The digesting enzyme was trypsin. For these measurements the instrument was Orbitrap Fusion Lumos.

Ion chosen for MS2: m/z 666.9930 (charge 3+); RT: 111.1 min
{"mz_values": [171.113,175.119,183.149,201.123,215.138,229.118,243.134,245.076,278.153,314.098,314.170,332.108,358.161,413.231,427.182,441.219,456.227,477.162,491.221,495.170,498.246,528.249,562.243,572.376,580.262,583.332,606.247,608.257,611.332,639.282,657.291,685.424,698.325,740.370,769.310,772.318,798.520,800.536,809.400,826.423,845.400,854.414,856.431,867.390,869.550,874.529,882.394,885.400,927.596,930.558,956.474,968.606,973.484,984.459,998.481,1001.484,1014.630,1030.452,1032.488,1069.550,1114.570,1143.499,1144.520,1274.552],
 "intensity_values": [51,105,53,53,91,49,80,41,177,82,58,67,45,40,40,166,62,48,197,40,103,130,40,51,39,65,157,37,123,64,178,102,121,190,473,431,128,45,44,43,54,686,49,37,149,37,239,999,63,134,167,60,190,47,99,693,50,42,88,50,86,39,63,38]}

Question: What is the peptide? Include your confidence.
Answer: GVFHGIENFILDESYMK
Confidence: 99%

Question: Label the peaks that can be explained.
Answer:
mz,ion
171.11,int. GI
201.12,int. LD-CO
229.12,int. LD
245.08,int. DE
278.15,y2+
314.10,int. DES-H2O
332.11,int. DES
358.16,int. LDE
413.23,a4+
441.22,b4+
495.17,int. DESY
498.25,b5+
528.25,y4+
583.33,a6+
611.33,b6+
639.28,y5-H2O+
657.29,y5+
740.37,b7+
772.32,y6+
826.42,a8+
854.41,b8+
867.39,y7-H2O+
885.40,y7+
973.48,a9+
984.46,b9-NH3+
998.48,y8+
1001.48,b9+
1114.57,b10+
Probably mixed in: LEAVTPLMNFLYDSNDR/3 at m/z 666.66, with y1+ 175.12, b2+ 243.13, b3+ 314.17, y4+ 491.22, y5+ 606.25, y6+ 769.31, y7+ 882.39, y9+ 1143.50, y10+ 1274.55